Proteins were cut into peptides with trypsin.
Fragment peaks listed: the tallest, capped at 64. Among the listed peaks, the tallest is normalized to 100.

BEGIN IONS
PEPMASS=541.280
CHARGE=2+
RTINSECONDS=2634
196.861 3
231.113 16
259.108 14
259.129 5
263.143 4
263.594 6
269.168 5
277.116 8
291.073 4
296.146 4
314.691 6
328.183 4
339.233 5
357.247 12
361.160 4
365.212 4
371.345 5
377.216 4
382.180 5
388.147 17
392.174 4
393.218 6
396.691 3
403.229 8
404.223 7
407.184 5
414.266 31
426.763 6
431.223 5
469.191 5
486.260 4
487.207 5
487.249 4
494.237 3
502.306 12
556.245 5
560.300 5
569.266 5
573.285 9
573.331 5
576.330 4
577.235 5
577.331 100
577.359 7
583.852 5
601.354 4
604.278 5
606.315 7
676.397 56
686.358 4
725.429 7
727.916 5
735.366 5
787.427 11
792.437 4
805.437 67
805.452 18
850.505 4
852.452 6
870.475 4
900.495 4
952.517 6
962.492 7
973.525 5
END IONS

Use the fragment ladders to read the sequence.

Taking the precursor at m/z 541.280 with its charge of 2+, we get a neutral mass of 1080.545 Da.

In the y series, reading runs from the C-terminus and begins at water plus a proton (19.018):
y(n) 357.247: +338.229 = an unresolved gap
y(n) 414.266: +57.019 = G
y(n) 577.331: +163.065 = Y
y(n) 676.397: +99.066 = V
y(n) 805.452: +129.055 = E
y(n) 952.517: +147.065 = F
MH+ exceeds the last y ion by 129.04, corresponding to E

That gives EFEVYG{338.229}; these steps do not settle the rest.

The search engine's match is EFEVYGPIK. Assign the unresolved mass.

338.229: PIK, 338.232 by calculation
The whole peptide comes to 1080.549 Da, against 1080.545 measured.

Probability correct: 0.99
Peak identities:
* 577.331 = y5+
* 676.397 = y6+
* 414.266 = y4+
* 805.452 = y7+
* 388.147 = b3-H2O+
* 259.108 = b2-H2O+
* 357.247 = y3+
* 787.427 = y7-H2O+
* 277.116 = b2+
* 403.229 = y7++
* 952.517 = y8+
* 431.223 = int YGPI
* 487.207 = b4-H2O+
* 560.300 = y5-NH3+